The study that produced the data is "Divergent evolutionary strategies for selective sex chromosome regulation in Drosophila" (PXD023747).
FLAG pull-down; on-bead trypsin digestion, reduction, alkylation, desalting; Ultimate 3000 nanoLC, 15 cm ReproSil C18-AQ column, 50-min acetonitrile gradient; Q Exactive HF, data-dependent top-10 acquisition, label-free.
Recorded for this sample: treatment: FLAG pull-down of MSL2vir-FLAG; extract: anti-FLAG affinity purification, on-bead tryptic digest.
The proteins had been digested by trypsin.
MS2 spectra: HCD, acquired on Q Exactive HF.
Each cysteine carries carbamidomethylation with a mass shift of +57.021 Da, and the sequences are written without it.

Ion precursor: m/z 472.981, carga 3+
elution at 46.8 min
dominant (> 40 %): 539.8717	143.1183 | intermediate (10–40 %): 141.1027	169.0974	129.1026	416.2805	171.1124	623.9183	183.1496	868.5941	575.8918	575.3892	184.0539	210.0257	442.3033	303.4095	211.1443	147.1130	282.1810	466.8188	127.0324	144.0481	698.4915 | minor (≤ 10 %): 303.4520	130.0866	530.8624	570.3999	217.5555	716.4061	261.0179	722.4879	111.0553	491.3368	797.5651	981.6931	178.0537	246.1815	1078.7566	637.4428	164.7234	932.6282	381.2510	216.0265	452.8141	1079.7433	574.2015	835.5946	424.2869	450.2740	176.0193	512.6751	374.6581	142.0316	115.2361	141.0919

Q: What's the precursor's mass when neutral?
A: Computed: 1415.921 Da. Method: (m/z − 1.00728) × 3.

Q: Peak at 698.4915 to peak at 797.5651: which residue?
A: The observed gap, 99.0736, agrees with the residue mass of valine (V), 99.0684.

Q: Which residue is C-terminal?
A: K = lysine.

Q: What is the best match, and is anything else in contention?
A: VAPAPLAVKKPVVK (confidence 99%)

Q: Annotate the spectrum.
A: 129.1026 [y1-H2O]; 130.0866 [y1-NH3]; 141.1027 [int. AP-CO]; 143.1183 [a2]; 147.1130 [y1]; 169.0974 [int. AP]; 171.1124 [b2]; 183.1496 [int. PL-CO]; 211.1443 [int. PL]; 246.1815 [y2]; 282.1810 [int. APL]; 381.2510 [int. PLAV]; 416.2805 [y12(3+)]; 442.3033 [y4]; 450.2740 [int. PAPLA]; 491.3368 [y9(2+)]; 539.8717 [y10(2+)]; 570.3999 [y5]; 575.3892 [y11(2+)]; 575.8918 [y11(2+)+i]; 623.9183 [y12(2+)]; 637.4428 [int. PLAVKK]; 698.4915 [y6]; 797.5651 [y7]; 868.5941 [y8]; 981.6931 [y9]